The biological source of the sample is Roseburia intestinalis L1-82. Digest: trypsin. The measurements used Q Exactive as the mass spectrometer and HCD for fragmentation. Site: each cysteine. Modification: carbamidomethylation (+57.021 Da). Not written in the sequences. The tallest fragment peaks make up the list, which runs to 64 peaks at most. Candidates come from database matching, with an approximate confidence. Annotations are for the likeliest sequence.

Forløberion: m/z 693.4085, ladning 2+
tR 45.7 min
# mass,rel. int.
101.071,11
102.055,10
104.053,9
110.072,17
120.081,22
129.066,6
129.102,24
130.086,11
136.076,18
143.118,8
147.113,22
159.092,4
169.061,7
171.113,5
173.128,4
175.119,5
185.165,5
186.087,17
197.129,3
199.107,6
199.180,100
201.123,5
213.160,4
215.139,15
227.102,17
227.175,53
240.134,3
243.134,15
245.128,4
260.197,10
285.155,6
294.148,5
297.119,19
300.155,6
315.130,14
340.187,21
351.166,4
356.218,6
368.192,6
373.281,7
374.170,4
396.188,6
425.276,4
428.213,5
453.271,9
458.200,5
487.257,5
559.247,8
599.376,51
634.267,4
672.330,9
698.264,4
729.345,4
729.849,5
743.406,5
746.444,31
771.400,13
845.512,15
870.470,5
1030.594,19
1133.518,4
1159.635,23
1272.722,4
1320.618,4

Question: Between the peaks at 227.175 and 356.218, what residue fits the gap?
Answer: The distance between the peaks is 129.043, which fits the residue mass of glutamate (E), 129.043.

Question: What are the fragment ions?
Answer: 147.11 [y1]; 260.20 [y2]; 373.28 [y3]; 599.38 [y5]; 746.44 [y6]; 845.51 [y7]; 1030.59 [y9]; 1159.64 [y10]; 1272.72 [y11]; 227.18 [b2]; 356.22 [b3]; 129.10 [y1-H2O]; 130.09 [y1-NH3]; 199.18 [a2]; 186.09 [internal GQ]; 199.11 [internal PE-CO]; 215.14 [internal LE-CO]; 227.10 [internal PE]; 243.13 [internal LE]; 245.13 [internal FP]; 285.16 [internal GQV]; 297.12 [internal EGQ-H2O]; 300.16 [internal LEG]; 315.13 [internal EGQ]; 340.19 [internal PEL]; 374.17 [internal FPE]; 428.21 [internal LEGQ]; 453.27 [internal PELI]; 487.26 [internal FPEL]; 101.07 [imm. Q]; 102.06 [imm. E]; 120.08 [imm. F]

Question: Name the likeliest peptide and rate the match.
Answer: ILEGQVFPELIK
Estimated probability: 99%
Close rivals: none close